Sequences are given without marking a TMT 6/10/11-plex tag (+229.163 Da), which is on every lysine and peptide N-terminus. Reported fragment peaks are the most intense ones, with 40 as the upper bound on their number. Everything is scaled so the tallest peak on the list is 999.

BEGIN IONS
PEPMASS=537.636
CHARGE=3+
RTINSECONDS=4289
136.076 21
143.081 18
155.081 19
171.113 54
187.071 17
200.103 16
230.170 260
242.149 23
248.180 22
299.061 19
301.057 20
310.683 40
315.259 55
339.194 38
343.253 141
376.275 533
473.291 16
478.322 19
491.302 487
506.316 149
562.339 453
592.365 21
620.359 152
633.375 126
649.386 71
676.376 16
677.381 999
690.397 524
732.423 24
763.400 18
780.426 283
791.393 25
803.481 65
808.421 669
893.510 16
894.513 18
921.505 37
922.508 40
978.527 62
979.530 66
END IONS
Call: LYNGMIGAADK
Match confidence: near certain
PTMs: only the fixed ones | Molecular formula: C66[13C]8H121N15[15N]2O20S | Matched intensity: 96% | Bonds covered: 10 of 10 | Protein's organism: Drosophila melanogaster | Precursor neutral mass: 1609.886 Da
Fragment annotation:
y1: 376.28
y2: 491.30
y3: 562.34
y4: 633.38
y5: 690.40
y6: 803.48
b1: 343.25
b2: 506.32
b3: 620.36
b4: 677.38
b5: 808.42
b6: 921.51
b7: 978.53
y2-H2O: 473.29
b5-NH3: 791.39
a1: 315.26
a2: 478.32
a3: 592.37
a4: 649.39
a5: 780.43
a6: 893.51
internal AA: 143.08
internal IG: 171.11
internal AD: 187.07
internal GAA: 200.10
internal IGA: 242.15
immonium Y: 136.08
cleaved tag: 230.17
a6 13C: 894.51
b6 13C: 922.51
b7 13C: 979.53

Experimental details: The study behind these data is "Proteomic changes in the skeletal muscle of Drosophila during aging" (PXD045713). organism=Drosophila melanogaster. Enzyme used for proteolysis: trypsin. Instrument: Orbitrap Fusion (fragmentation by HCD).